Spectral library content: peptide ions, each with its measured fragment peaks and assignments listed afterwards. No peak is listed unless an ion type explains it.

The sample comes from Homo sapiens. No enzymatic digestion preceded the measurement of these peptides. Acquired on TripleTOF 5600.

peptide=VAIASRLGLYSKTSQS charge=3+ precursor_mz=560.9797
[1581.87:417] = y15,[1492.82:174] = y14-18,[1397.76:166] = y13,[1379.73:104] = y13-18,[881.55:93] = b9
[800.36:80] = y7,[791.43:366] = y15^2+,[756.43:154] = y14^2+ iso1,[755.92:999] = y14^2+,[711.45:113] = b7
[699.38:889] = y13^2+,[663.86:250] = y12^2+,[637.31:177] = y6,[598.37:148] = b6,[504.28:142] = y14^3+
[284.20:104] = b3,[234.10:74] = y2,[216.13:90] = SK internal,[216.10:126] = y2-18,[171.11:346] = b2
[143.12:356] = a2
Est. probability: 0.99

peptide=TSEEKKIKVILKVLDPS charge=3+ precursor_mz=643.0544
[1725.01:91] = b15,[1707.06:89] = b15-18,[1610.05:91] = b14,[1496.93:72] = b13,[1156.73:89] = b10
[1043.62:84] = b9,[1025.61:99] = b9-18,[983.62:66] = y9,[944.54:91] = b8,[884.55:58] = y8
[863.03:344] = b15^2+,[816.44:119] = b7,[805.52:99] = b14^2+,[771.47:117] = y7,[658.38:70] = y6
[522.32:71] = b9^2+,[513.30:69] = b9-18^2+,[454.34:76] = IKVI internal,[318.13:232] = b3,[300.12:64] = b3-18
[242.18:108] = KI internal,[217.09:71] = SE internal,[203.10:999] = y2,[189.08:91] = b2,[185.09:74] = y2-18
[161.09:147] = a2
Est. probability: 0.99